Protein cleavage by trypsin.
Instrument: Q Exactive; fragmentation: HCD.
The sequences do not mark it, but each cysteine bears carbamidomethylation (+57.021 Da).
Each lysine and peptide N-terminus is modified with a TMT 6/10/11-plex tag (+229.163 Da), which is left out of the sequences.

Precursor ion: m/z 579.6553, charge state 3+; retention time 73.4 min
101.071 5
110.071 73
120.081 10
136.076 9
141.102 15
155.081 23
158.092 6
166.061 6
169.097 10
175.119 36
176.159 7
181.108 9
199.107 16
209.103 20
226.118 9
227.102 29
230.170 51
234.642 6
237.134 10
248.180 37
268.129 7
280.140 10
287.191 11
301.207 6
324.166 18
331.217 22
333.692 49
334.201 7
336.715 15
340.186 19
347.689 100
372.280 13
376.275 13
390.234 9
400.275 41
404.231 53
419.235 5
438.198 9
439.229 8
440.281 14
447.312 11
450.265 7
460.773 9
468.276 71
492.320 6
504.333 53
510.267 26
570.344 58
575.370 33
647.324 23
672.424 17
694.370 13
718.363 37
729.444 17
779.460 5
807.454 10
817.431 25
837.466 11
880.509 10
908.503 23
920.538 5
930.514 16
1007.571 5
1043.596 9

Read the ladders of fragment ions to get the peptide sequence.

Precursor neutral mass is 1735.944 Da (m/z 579.6553, charge state 3+).

y ions: C-terminus first, starting mass water plus a proton (19.018):
y1 175.119: +156.101 = R
y3 439.229: +264.110 = perhaps T + Y (order unknown)
y4 510.267: +71.038 = A
y5 647.324: +137.057 = H
y6 718.363: +71.039 = A
y7 817.431: +99.068 = V
y8 930.514: +113.083 = L/I
y9 1043.596: +113.082 = L/I
Going from the last y ion to the whole peptide (MH+): 693.36 = a gap (residues unknown)

b series, reading in from the N-terminus, initial value a proton (1.007):
b1 331.217: +330.210 = T with the terminal +229.16
b2 468.276: +137.059 = H
b4 694.370: +226.094 = perhaps E + P (order unknown)
b5 807.454: +113.084 = L/I
b6 920.538: +113.084 = L/I

These singly charged ions give only part of the sequence: TH[226.094]LLVAHA[264.110]R. Any L could be I.

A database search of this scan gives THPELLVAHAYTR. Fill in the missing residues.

226.094 = PE (calculated 226.095)
264.110 = YT (calculated 264.111)
Whole peptide: calculated 1735.957 Da, measured 1735.944.

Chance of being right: 90%
Peaks accounted for: 347.689 (b4²⁺), 110.071 (imm. H), 468.276 (b2), 404.231 (b5²⁺), 230.170 (whole tag), 718.363 (y6), 175.119 (y1), 227.102 (internal-PE), 510.267 (y4), 817.431 (y7), 647.324 (y5), 331.217 (b1), 209.103 (internal-AH), 340.186 (internal-PEL), 324.166 (y5²⁺), 930.514 (y8), 199.107 (internal-PE-CO), 440.281 (a2), 694.370 (b4), 280.140 (internal-AHA), 807.454 (b5), 460.773 (b6²⁺), 1043.596 (y9), 136.076 (imm. Y), 181.108 (internal-AH-CO), 439.229 (y3), 450.265 (b2-H2O), 234.642 (b2²⁺), 158.092 (y1-NH3), 920.538 (b6), 779.460 (a5)